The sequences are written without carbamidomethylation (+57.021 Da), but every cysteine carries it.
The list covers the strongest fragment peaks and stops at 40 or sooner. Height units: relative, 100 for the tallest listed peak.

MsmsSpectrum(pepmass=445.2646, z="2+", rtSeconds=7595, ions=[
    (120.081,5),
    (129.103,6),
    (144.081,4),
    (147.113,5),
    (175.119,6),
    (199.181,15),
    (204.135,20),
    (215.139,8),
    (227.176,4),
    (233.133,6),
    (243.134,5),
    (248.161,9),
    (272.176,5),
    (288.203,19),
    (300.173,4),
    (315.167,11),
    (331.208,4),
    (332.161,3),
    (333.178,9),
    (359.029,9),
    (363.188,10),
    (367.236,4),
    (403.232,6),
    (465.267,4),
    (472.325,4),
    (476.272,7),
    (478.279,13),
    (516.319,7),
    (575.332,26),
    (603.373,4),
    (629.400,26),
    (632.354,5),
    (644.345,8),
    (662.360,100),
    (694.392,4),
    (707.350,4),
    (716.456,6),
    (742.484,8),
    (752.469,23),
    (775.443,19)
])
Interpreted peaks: 175.12 is y1 +R | 288.20 is y2 +L | 403.23 is y3 +D | 516.32 is y4 +L | 629.40 is y5 +L | 742.48 is y6 +L | 233.13 is a2
Best candidate: M(ox)LLLDLR [very likely, 95%]
Modified residues: oxidation on M1 | Formula: C39H72N10O11S | Calculated mass: 888.5103 Da | Share of listed intensity explained: 17% | Cleavages seen: 6 of 6 | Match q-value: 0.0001 | Measured neutral mass: 888.515 Da | Order taken from the database: none

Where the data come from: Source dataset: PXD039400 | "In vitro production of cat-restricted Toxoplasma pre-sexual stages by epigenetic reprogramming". The study covers Homo sapiens and Toxoplasma gondii RH. Sample conditions: strain: RH AP2XII-1 mAID / AP2XI-2 mAID; material: infected human foreskin fibroblast cells; genotype: AP2XII-1 and AP2XI-2 conditional double knockdown (auxin-inducible degron); treatment: indole-3-acetic acid (AP2 depletion); time: 48 h; medium: DMEM with 10% fetal bovine serum. Proteolysis: trypsin. Measurements were performed with Q Exactive HF as the instrument.